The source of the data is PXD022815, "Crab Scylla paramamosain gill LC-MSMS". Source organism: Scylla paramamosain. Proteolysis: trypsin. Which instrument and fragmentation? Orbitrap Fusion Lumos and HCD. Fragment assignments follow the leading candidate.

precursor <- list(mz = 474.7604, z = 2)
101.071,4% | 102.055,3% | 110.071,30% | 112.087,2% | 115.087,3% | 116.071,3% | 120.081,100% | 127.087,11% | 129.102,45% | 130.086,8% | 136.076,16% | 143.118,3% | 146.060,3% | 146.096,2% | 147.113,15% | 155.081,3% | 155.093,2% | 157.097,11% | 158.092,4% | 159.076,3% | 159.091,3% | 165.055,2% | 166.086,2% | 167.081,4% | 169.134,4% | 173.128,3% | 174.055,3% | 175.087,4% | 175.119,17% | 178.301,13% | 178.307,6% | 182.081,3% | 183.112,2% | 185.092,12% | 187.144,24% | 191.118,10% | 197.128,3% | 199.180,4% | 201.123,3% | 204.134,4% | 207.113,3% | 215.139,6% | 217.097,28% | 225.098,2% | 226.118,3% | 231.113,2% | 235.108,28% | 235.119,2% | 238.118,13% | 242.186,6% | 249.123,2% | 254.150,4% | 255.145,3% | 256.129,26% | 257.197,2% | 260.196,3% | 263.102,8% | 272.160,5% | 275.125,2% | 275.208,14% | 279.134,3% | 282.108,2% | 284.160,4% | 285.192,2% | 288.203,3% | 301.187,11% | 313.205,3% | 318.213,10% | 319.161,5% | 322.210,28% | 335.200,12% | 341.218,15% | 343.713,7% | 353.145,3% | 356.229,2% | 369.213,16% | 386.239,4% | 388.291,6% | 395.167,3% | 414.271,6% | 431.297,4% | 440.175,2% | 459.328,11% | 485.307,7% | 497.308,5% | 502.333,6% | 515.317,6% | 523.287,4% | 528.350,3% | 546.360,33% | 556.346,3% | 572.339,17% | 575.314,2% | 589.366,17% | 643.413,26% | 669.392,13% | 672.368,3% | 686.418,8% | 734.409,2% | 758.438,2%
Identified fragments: y1 = 147.113, y2 = 318.213, y3 = 431.297, y4 = 502.333, y5 = 589.366, y6 = 686.418, y6(2+) = 343.713, b2 = 263.102, y1-H2O = 129.102, y1-NH3 = 130.086, y2-NH3 = 301.187, y3-NH3 = 414.271, y4-NH3 = 485.307, y5-NH3 = 572.339, y6-NH3 = 669.392, y6-NH3(2+) = 335.200, a2 = 235.108, int. PSA-H2O = 238.118, int. SAL-H2O = 254.150, int. PSA = 256.129, int. SAL = 272.160, int. ALK(+43.01) = 356.229, int. PSAL = 369.213, immonium F = 120.081
Match: FDPSALK(+43.01)K (moderate, 75%); (+43.01)-FDPSALKK (very low, 10%)
The fragments leave the site open.